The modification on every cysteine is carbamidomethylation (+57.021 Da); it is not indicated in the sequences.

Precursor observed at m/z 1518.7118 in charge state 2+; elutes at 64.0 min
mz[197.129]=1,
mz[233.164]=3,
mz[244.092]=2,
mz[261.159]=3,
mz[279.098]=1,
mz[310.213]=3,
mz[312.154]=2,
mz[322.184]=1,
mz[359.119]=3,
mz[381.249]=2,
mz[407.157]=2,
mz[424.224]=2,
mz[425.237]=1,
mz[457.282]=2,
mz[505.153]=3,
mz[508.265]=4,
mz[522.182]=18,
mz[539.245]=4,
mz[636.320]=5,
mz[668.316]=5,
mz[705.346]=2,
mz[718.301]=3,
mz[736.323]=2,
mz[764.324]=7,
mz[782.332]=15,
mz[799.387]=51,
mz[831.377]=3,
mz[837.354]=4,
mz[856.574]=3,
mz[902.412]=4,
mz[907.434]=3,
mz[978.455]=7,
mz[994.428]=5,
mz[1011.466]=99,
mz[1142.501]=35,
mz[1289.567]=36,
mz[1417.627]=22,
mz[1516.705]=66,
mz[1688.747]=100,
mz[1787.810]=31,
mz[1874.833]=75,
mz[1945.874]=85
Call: FIYDQDPVIASVGDVQFMPDYQWFR, 0.99
Molecular formula: C143H198N32O40S
Theoretical neutral mass: 3035.4164 Da
Precursor mass error: -2.4 ppm
Share of listed intensity explained: 96%
Bond coverage: 18 of 24
Protein: mitochondrial processing peptidase (PPAR00522_LOCUS13793, A0A7S0V6E6)
Observed mass: 3035.409 Da
Order not fixed by the main ion series: F1-I2, Q5-D6, P7-V8, G13-D14, P19-D20, F24-R25
Ions assigned: 1688.747 (y13), 1011.466 (y7), 1945.874 (y16), 1874.833 (y15), 1516.705 (y11), 799.387 (y5), 1289.567 (y9), 1142.501 (y8), 1787.810 (y14), 1417.627 (y10), 522.182 (internal-YDQD), 782.332 (b6), 764.324 (b6-H2O), 978.455 (b8), 994.428 (y7-NH3), 636.320 (y4), 539.245 (b4), 508.265 (y3), 837.354 (internal-PDYQWF), 233.164 (a2), 261.159 (b2), 310.213 (internal-PVI), 359.119 (internal-DQD), 424.224 (b3), 381.249 (internal-PVIA), 407.157 (internal-YDQ), 312.154 (internal-DPV), 244.092 (internal-DQ), 322.184 (y2), 279.098 (internal-YD), 197.129 (internal-PV), 425.237 (internal-DPVI)

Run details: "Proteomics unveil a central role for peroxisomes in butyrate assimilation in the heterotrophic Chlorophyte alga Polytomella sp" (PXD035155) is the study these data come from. The specimen is from Polytomella sp. SAG 198.80. Sample details: strain: SAG 198.80; material: cells; medium: HAP medium with acetate (1 gC/L); time: exponential growth phase. The peptides result from digestion with trypsin. The instrument used was Q Exactive HF.